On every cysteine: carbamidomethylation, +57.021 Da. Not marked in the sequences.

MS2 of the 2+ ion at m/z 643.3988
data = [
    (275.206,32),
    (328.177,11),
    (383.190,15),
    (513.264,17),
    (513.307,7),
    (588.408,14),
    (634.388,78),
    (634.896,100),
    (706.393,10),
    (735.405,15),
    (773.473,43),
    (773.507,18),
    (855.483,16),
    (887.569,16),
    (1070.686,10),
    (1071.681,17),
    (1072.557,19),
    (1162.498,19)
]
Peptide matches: {"QSALLNASILKK": 0.80}
Precursor neutral mass: 1284.783 Da
Peak assignments: {"y2": 275.21, "b4-NH3": 383.19, "b5": 513.31, "y5": 588.41, "precursor-H2O++": 634.39, "y7": 773.47, "y10": 1070.69}

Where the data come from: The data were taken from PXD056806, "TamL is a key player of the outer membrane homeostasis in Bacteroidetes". Organism(s): Flavobacterium johnsoniae. Conditions of this sample: medium: CYE medium. Cleaved with trypsin. Instrument: timsTOF Pro.